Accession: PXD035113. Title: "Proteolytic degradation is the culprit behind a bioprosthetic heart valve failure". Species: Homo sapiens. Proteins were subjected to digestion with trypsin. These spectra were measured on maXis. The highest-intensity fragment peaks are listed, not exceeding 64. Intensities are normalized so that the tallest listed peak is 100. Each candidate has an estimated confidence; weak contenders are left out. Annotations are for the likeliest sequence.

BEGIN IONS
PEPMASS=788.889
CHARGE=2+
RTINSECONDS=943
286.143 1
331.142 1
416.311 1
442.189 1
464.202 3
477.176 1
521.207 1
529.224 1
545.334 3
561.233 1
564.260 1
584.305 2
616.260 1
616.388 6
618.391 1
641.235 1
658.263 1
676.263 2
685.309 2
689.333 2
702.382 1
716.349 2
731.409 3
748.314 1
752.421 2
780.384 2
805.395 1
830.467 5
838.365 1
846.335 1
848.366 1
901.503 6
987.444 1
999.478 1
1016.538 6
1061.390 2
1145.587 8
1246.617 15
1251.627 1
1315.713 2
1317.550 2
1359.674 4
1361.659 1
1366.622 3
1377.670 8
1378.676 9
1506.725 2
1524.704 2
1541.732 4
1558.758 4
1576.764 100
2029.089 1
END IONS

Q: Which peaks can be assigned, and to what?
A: 1576.764 precursor, 1246.617 y(11), 1378.676 y(12) isotope, 1145.587 y(10), 1377.670 y(12), 1016.538 y(9), 616.388 y(5), 901.503 y(8), 830.467 y(7), 1359.674 y(12)-H2O, 731.409 y(6), 545.334 y(4), 676.263 b(6), 780.384 precursor-NH3++, 689.333 y(12)++, 1317.550 b(12), 658.263 b(6)-H2O, 331.142 b(3), 561.233 b(5)

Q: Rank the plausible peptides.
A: AQMTEDAVDAERLK (near certain, 99%)

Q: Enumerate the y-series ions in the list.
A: y4, y5, y6, y7, y8, y9, y10, y11 and y12.

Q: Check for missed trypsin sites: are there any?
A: 1, namely after R12.

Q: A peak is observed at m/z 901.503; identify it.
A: At m/z 901.503 the ion is y(8), which denotes the last 8 residues (AVDAERLK), charge 1+.